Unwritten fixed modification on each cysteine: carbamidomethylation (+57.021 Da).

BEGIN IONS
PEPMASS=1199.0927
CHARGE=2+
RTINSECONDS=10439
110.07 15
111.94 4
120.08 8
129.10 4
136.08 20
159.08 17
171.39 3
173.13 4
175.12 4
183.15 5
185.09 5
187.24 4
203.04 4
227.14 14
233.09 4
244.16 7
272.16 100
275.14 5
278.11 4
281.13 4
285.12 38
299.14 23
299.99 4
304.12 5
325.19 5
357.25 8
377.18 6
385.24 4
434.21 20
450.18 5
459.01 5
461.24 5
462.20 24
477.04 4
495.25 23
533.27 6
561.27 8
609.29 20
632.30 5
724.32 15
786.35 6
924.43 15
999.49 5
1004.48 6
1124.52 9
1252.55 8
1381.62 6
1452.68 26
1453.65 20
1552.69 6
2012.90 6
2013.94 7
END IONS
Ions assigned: {"110.07": "immonium H", "136.08": "immonium Y", "159.08": "b2", "185.09": "internal PS", "244.16": "a3", "272.16": "b3", "278.11": "internal NY", "281.13": "internal PSN-H2O", "285.12": "y2", "299.14": "internal PSN", "325.19": "internal NPL", "357.25": "a4", "377.18": "internal NYV", "385.24": "b4", "462.20": "internal PSNY", "495.25": "y4", "561.27": "internal PSNYV", "609.29": "y5", "632.30": "internal PSNYVA", "724.32": "y6", "924.43": "y8", "1124.52": "y10", "1381.62": "y12", "2012.90": "y18"}
Hits: {"TGLIPSNYVAEQAESIDNPLHE": "near certain"}
Bonds covered: 10 of 21 | Source protein: Osteoclast-stimulating factor 1 (OSTF1, Q92882) | Order not shown by the fragments: T1-G2, P5-A10, E11-Q12, A13-E14, S15-I16, P19-L20, H21-E22

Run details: Sample organism: Homo sapiens. Sample details: material: breast tumour tissue (FFPE) spiked with super-SILAC mix. The peptide ions were fragmented by HCD.